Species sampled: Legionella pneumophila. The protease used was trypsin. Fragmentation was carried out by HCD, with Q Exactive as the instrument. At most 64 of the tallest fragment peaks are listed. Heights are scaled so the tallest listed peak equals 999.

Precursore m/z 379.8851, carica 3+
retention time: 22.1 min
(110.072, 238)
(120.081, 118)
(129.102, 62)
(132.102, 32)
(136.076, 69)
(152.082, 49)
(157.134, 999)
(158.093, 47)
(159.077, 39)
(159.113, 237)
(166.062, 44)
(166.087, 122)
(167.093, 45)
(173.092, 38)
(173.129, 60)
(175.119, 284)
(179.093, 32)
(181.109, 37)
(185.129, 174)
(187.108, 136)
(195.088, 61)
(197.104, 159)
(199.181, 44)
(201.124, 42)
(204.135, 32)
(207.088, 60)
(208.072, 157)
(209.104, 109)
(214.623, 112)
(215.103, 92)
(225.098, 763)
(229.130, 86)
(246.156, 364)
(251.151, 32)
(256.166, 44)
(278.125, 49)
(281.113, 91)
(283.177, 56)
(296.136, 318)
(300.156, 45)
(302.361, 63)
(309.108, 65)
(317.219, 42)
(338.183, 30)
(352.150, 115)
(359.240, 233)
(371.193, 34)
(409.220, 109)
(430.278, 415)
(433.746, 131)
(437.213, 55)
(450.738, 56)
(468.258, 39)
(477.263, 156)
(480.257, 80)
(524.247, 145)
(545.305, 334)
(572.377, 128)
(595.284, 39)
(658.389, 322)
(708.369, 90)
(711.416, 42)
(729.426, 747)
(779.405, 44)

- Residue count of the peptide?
  Length: 11 residues.

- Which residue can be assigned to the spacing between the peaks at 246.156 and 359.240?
  Gap: 113.084 | Match: leucine or isoleucine (L/I) | Residue mass: 113.084

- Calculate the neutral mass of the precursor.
  Computed: 1136.633 Da. Method: (m/z − 1.00728) × 3.

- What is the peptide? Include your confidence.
  AISHALDALAR
Assignment confidence: 99%

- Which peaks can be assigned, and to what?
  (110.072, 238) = imm. H
(120.081, 118) = unknown
(129.102, 62) = unknown
(132.102, 32) = unknown
(136.076, 69) = unknown
(152.082, 49) = unknown
(157.134, 999) = a2
(158.093, 47) = y1-NH3
(159.077, 39) = unknown
(159.113, 237) = unknown
(166.062, 44) = unknown
(166.087, 122) = unknown
(167.093, 45) = unknown
(173.092, 38) = unknown
(173.129, 60) = internal IS-CO
(175.119, 284) = y1
(179.093, 32) = unknown
(181.109, 37) = internal HA-CO
(185.129, 174) = b2
(187.108, 136) = unknown
(195.088, 61) = unknown
(197.104, 159) = internal SH-CO
(199.181, 44) = unknown
(201.124, 42) = internal IS
(204.135, 32) = unknown
(207.088, 60) = internal SH-H2O
(208.072, 157) = unknown
(209.104, 109) = internal HA
(214.623, 112) = unknown
(215.103, 92) = unknown
(225.098, 763) = internal SH
(229.130, 86) = y2-NH3
(246.156, 364) = y2
(251.151, 32) = unknown
(256.166, 44) = internal ALA
(278.125, 49) = internal SHA-H2O
(281.113, 91) = unknown
(283.177, 56) = unknown
(296.136, 318) = internal SHA
(300.156, 45) = internal ALD
(302.361, 63) = unknown
(309.108, 65) = unknown
(317.219, 42) = unknown
(338.183, 30) = internal ISH
(352.150, 115) = unknown
(359.240, 233) = y3
(371.193, 34) = internal ALDA
(409.220, 109) = b4
(430.278, 415) = y4
(433.746, 131) = y8++
(437.213, 55) = internal HALD
(450.738, 56) = unknown
(468.258, 39) = y9-H2O++
(477.263, 156) = y9++
(480.257, 80) = b5
(524.247, 145) = unknown
(545.305, 334) = y5
(572.377, 128) = unknown
(595.284, 39) = unknown
(658.389, 322) = y6
(708.369, 90) = b7
(711.416, 42) = y7-H2O
(729.426, 747) = y7
(779.405, 44) = b8

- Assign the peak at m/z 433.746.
  mz=433.746; ion=y8++; description=the last 8 residues (HALDALAR), charge 2+